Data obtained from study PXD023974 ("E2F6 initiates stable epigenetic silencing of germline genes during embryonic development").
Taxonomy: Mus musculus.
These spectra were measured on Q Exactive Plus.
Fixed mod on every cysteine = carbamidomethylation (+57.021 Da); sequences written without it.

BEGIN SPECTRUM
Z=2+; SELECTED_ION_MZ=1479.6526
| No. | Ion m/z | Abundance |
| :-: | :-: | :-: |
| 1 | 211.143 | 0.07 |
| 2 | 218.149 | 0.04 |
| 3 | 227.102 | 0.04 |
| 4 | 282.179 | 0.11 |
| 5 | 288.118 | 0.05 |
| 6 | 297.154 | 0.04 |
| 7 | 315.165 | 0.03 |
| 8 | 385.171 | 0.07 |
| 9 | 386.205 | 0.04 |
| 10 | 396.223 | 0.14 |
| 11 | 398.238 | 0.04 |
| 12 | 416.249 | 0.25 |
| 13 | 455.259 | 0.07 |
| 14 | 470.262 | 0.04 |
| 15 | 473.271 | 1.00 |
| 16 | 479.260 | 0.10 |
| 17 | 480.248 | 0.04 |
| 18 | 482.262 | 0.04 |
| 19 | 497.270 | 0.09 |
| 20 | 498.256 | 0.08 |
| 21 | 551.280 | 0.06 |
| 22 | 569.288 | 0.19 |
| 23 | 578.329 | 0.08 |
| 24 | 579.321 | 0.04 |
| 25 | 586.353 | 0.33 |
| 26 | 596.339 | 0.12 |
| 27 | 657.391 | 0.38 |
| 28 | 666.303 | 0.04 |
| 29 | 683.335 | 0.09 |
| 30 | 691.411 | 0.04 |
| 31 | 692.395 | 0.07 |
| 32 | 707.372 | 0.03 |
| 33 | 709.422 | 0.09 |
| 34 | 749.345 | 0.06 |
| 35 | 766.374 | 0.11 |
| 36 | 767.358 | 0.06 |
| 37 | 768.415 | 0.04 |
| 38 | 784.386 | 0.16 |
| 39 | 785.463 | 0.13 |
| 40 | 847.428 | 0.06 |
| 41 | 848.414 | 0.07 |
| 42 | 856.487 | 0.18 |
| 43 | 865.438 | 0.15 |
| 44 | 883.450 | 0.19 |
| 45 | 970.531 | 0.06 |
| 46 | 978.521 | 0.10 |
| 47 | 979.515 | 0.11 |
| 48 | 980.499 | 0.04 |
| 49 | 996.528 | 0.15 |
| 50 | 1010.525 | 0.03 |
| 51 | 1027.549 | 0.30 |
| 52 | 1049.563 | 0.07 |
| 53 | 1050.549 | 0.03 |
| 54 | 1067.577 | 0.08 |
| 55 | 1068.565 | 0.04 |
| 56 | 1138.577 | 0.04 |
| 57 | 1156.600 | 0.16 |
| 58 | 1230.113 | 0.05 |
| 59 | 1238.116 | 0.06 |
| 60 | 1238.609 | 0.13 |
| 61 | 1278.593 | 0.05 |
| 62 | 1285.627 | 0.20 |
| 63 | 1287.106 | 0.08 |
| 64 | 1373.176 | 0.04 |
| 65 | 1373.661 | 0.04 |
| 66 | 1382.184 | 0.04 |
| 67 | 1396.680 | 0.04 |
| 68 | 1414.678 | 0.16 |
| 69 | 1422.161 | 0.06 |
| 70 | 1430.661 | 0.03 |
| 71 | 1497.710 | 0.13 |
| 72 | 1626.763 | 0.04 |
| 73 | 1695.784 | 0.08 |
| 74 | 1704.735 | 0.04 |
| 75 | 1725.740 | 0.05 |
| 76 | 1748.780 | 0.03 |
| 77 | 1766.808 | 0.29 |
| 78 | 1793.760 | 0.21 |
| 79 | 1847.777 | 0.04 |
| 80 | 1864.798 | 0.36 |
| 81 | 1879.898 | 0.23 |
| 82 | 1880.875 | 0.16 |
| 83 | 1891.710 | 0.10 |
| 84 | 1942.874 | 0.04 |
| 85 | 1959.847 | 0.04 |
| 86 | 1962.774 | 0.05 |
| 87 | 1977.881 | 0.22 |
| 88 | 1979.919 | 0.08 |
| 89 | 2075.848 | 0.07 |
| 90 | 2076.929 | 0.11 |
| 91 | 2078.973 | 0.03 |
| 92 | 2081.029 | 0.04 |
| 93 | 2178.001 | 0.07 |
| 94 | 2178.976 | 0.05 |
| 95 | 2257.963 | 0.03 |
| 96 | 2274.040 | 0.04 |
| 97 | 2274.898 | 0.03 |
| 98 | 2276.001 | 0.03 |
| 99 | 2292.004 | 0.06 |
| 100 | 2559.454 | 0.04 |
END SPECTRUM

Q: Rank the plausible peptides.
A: SAEPLANTVLAS[Phospho]ET[Phospho]EEEGNAQALGPTAK
ID confidence: near certain, 99%

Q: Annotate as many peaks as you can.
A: 218.15 = y2; 416.25 = y4; 473.27 = y5; 586.35 = y6; 657.39 = y7; 856.49 = y9; 970.53 = y10; 1027.55 = y11; 1156.60 = y12; 1285.63 = y13; 1414.68 = y14; 1891.71 = y17; 1962.77 = y18; 2075.85 = y19; 288.12 = b3; 385.17 = b4; 498.26 = b5; 569.29 = b6; 683.34 = b7; 784.39 = b8; 883.45 = b9; 996.53 = b10; 1067.58 = b11; 398.24 = y4-H2O; 455.26 = y5-H2O; 768.42 = y8-NH3; 1010.53 = y11-NH3; 1138.58 = y12-H2O; 1396.68 = y14-H2O; 1497.71 = y15-H3PO4; 1626.76 = y16-H3PO4; 1793.76 = y17-H3PO4; 1864.80 = y18-H3PO4; 1977.88 = y19-H3PO4; 2076.93 = y20-H3PO4; 2178.00 = y21-H3PO4; 2257.96 = y21-H2O; 1287.11 = y25-H3PO4++; 480.25 = b5-H2O; 551.28 = b6-H2O; 666.30 = b7-NH3; 766.37 = b8-H2O; 767.36 = b8-NH3; 865.44 = b9-H2O; 978.52 = b10-H2O; 979.52 = b10-NH3; 1049.56 = b11-H2O; 1050.55 = b11-NH3; 1704.74 = b16-H3PO4; 470.26 = a5; 1430.66 = parent-H3PO4++; 211.14 = internal PL; 227.10 = internal EP; 282.18 = internal PLA; 297.15 = internal NTV-H2O; 315.17 = internal NTV; 386.21 = internal ANTV; 396.22 = internal PLAN; 497.27 = internal PLANT; 596.34 = internal PLANTV; 1068.57 = b11 13C; 2178.98 = y21-H3PO4 13C

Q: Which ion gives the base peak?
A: What appears at m/z 473.271 is y5, namely the last 5 residues (GPTAK), charge 1+.